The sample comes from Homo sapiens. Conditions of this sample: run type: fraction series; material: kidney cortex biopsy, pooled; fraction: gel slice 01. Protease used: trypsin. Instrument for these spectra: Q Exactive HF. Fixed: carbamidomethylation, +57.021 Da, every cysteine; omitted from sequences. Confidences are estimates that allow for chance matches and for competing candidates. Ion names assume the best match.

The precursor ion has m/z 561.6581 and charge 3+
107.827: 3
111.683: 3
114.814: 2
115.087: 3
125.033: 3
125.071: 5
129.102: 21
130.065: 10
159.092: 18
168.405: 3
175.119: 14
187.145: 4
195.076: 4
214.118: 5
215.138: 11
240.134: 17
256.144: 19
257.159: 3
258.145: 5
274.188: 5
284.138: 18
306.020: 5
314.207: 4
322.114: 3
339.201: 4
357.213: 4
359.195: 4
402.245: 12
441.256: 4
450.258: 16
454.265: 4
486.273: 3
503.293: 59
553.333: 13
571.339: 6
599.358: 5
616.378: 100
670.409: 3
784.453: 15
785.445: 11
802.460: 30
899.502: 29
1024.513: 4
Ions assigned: 175.119 [y1 +R] | 274.188 [y2 +V] | 402.245 [y3 +Q] | 503.293 [y4 +T] | 616.378 [y5 +L] | 802.460 [y6 +W] | 899.502 [y7 +P] | 450.258 [y7++] | 258.145 [b2 +EK] | 359.195 [b3 +T] | 571.339 [b5 +LV] | 670.409 [b6 +V] | 784.453 [b7 +N] | 441.256 [b8++ +P] | 257.159 [y2-NH3] | 486.273 [y4-NH3] | 599.358 [y5-NH3] | 240.134 [b2-H2O] | 454.265 [b4-H2O] | 553.333 [b5-H2O] | 187.145 [int TL-CO] | 214.118 [int VN] | 215.138 [int TL] | 256.144 [int PW-CO] | 284.138 [int PW] | 314.207 [int TLV] | 159.092 [imm. W]
Best candidate: EKTLVVNPWLTQVR
Certainty: 99%
Mods: none
Molecular formula: C77H127N21O21
Cleavages seen: 11 of 13
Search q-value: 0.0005
Stretches of unproven order: E1-K2, L4-V5